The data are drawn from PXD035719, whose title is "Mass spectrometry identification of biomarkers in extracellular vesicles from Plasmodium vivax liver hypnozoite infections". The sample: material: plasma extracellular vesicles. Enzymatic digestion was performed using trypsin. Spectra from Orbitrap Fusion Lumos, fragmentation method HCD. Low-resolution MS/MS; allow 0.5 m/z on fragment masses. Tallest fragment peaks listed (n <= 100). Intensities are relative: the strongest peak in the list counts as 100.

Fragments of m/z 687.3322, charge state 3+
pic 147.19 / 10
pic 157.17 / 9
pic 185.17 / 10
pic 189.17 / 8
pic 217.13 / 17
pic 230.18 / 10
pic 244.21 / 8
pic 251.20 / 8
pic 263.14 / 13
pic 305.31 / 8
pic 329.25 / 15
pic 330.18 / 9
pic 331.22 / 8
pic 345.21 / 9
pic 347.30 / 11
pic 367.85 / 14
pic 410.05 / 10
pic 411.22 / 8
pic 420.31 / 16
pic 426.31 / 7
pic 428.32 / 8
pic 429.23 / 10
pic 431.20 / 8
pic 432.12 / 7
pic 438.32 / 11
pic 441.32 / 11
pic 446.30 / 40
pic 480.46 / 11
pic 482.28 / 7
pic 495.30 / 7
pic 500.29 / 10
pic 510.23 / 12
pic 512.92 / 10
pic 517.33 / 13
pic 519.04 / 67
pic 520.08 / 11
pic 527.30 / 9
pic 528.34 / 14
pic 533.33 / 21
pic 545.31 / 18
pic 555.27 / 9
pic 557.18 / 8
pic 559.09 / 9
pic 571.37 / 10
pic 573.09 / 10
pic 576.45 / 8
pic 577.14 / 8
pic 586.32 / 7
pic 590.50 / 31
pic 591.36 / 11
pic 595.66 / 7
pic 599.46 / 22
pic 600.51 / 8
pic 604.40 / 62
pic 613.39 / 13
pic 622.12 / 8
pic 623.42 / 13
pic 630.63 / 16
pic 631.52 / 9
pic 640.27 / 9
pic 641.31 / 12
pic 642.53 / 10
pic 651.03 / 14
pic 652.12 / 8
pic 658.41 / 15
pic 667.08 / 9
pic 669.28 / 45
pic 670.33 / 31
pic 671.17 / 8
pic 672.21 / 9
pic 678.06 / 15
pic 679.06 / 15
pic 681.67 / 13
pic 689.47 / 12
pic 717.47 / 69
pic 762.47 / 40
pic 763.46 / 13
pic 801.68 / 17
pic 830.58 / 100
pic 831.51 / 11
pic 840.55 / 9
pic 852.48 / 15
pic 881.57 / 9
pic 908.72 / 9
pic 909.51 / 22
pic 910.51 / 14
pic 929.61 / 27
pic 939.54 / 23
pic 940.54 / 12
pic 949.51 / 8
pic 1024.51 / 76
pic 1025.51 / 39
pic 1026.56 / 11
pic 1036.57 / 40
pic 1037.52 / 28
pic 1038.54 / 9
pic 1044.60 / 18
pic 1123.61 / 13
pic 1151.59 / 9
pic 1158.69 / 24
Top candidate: ALREEYFDPSM(diox)VGWTVK, probability 90%
Molecular formula: C93H138N22O29S
Precursor error: +1.3 ppm
Backbone bonds with an ion: 12 of 16
Precursor neutral mass: 2058.975 Da
Stretches of unproven order: A1-L2, R3-E5, T15-V16
Assignments:
147.19,y_1
347.30,y_3
533.33,y_4
590.50,y_5
689.47,y_6
852.48,y_7
939.54,y_8
1036.57,y_9
519.04,y_9 2+
1151.59,y_10
576.45,y_10 2+
185.17,b_2
599.46,b_5
762.47,b_6
909.51,b_7
1024.51,b_8
512.92,b_8 2+
329.25,y_3-H2O
157.17,a_2
571.37,a_5
681.67,p-H2O 3+
591.36,y_5 13C
600.51,b_5 13C
763.46,b_6 13C
910.51,b_7 13C
940.54,y_8 13C
1025.51,b_8 13C
1037.52,y_9 13C